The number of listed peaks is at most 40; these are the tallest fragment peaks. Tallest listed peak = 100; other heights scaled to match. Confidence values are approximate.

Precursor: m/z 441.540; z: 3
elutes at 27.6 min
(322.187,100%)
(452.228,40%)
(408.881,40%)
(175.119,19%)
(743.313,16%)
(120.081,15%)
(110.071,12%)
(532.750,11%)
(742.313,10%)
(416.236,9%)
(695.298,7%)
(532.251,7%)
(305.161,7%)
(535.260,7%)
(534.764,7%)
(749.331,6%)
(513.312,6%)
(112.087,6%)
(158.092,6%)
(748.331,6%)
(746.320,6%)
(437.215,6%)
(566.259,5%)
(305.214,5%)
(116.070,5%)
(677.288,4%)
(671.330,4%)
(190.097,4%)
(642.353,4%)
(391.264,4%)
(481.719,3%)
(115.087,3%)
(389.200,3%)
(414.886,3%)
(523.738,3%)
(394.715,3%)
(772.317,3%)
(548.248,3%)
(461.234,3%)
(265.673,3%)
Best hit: [TMTpro]-S[Phospho]REEDFR, firm
Formula: C46[13C]7H85N14[15N]2O21P | Monoisotopic mass: 1321.5988 Da | Matched intensity: 65% | Bonds covered: 5 of 6 | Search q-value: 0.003 | Species: Homo sapiens | Observed mass: 1321.598 Da
Peak labels:
- 112.087: imm R-NH3
- 120.081: imm F
- 158.092: y1-NH3
- 175.119: y1
- 265.673: b2-H3PO4++
- 305.161: y2-NH3
- 305.214: tag ion
- 322.187: y2
- 394.715: b4-H3PO4++
- 408.881: parent-H3PO4+++
- 437.215: y3
- 452.228: b5-H3PO4++
- 548.248: y4-H2O
- 566.259: y4
- 677.288: y5-H2O
- 695.298: y5

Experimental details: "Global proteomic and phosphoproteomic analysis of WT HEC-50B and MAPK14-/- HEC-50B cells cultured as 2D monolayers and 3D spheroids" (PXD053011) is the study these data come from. The sample derives from Homo sapiens. Recorded for this sample: strain: HEC-50B; material: cells; time: 12 days culture; extract: phosphopeptides (Fe-NTA enrichment); mixed conditions: wild type and MAPK14 knockout, 2D monolayer and 3D spheroid; fraction: 2. Digestion protease: trypsin. The measurements used Orbitrap Exploris 480 as the mass spectrometer and HCD for fragmentation.